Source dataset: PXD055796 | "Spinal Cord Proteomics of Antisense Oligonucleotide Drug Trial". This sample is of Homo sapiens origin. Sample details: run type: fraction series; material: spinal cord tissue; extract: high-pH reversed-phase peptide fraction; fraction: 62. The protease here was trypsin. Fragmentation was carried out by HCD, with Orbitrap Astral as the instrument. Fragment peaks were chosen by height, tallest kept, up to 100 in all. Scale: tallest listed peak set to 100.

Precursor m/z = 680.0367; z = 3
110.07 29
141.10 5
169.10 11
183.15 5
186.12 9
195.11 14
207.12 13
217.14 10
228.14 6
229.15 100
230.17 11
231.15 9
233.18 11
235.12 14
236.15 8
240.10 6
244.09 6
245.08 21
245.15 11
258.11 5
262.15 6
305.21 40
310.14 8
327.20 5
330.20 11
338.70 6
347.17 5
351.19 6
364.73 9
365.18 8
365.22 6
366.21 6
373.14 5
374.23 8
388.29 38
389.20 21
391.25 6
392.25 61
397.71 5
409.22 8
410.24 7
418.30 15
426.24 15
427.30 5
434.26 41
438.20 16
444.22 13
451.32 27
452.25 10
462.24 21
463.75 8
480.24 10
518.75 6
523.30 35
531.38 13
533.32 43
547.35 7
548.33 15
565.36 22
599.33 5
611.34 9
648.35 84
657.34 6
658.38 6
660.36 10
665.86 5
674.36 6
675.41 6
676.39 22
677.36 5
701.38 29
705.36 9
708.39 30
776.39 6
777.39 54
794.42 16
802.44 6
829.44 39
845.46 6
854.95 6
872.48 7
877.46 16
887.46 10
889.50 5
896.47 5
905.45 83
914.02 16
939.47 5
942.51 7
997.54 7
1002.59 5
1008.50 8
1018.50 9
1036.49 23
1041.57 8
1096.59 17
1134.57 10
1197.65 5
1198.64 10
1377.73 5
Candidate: (tmtpro)-SPPDQPAVPHPPPSTPI
Assignment confidence: secure, 99%
Also possible: none
Formula: C87[13C]7H145N21[15N]2O27; Calculated mass: 2037.0856 Da; Error: +1.3 ppm; Explained intensity: 30%; From protein: Alpha-adducin (ADD1, P35611); Order not fixed by the main ion series: P2-D4, P6-A7, P9-H10, P12-S14, P16-I17
Ion assignments: immonium H 110.07, y2 229.15, intact tag 305.21, int PPD 310.14, y3 330.20, b1 392.25, int PPDQ 438.20, int PPPST 480.24, int PAVPHP 599.33, y6 611.34, b10-NH3^2+ 657.34, y13-H2O^2+ 660.36, b10^2+ 665.86, prec-NH3^3+ 674.36, b4 701.38, y7 708.39, b5 829.44, b14^2+ 854.95, b15-H2O^2+ 896.47, y9 942.51, b7 997.54, y10 1041.57, b8 1096.59